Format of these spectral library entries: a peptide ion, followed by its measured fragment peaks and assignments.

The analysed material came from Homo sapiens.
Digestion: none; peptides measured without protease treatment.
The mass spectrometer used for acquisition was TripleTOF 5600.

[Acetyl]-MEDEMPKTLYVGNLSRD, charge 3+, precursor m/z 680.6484
101.072|10  129.090|11  136.077|21(imm Y)  172.074|16  215.122|11
217.081|16  227.086|22  235.145|11  245.077|11  271.133|17
356.097|11  377.190|17  404.237|7  418.126|7(b3+)  437.222|7
449.180|7  467.267|7  471.248|12  472.147|7  490.258|18(y4+)
528.275|8  546.169|8  566.169|12  585.302|12  587.212|12
603.361|38  604.301|12(y5+)  608.350|8  639.265|12  644.313|25
661.335|100(y6+)  697.354|17  742.375|9(y7-H2O+)  760.430|13  772.432|13
852.516|13  921.324|20  923.448|33(y8+)  944.404|10  985.484|13
1036.526|14(y9+)  1099.511|14  1117.518|56  1131.544|13  1137.564|14(y10+)
1142.616|7  1157.726|7  1158.543|7  1177.652|12  1184.528|7
1195.664|7  1238.600|7  1280.535|7(b10+)  1291.610|7  1345.732|7(y12-NH3+)
1359.803|22  1362.757|29(y12+)  1381.692|7  1394.619|7  1428.586|7
1438.667|8  1493.596|8  2231.120|16  2949.011|19
P(correct): 90%